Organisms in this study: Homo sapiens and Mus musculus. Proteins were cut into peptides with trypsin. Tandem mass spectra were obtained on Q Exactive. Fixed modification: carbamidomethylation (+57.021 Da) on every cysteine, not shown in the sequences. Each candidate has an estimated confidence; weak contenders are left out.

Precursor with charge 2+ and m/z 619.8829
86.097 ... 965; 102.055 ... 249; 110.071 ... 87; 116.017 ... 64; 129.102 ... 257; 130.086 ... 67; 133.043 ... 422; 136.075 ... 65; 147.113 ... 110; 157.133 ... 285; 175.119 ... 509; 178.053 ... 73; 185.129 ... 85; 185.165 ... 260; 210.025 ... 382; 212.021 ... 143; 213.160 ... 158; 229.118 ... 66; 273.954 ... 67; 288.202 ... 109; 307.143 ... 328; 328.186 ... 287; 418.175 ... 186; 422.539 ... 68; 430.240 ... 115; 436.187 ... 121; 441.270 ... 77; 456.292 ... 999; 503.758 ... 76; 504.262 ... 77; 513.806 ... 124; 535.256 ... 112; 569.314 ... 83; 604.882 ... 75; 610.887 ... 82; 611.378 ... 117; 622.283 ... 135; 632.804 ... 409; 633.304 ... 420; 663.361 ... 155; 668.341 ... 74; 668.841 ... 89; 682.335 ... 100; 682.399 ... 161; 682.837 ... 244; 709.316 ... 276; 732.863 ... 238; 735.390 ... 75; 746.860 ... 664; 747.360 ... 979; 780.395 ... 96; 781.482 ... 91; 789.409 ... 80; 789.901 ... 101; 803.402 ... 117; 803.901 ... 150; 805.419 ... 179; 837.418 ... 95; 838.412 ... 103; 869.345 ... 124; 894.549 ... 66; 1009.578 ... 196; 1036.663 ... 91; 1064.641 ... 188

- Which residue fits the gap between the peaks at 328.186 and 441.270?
  With a residue mass of 113.084, leucine or isoleucine (L/I) matches the gap of 113.084.

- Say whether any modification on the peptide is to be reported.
  No, none.

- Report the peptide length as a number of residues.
  11 residues.

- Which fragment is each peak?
  86.097  Imm-L/I
175.119  y1
185.165  a2
213.160  b2
328.186  b3
430.240  y4
441.270  b4
456.292  y8++
513.806  y9++
569.314  y5-NH3
682.399  y6-NH3
894.549  y8-NH3
1009.578  y9-NH3
1064.641  b10

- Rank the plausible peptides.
    VLDLVLRSPAR | 0.99
Probably mixed in: HRVLNDRDEEVELCSSVECK [z=4] - y1 147.113, y2 307.143, y3 436.187, y4 535.256, y5 622.283, y6 709.316, b6 735.390, y7 869.345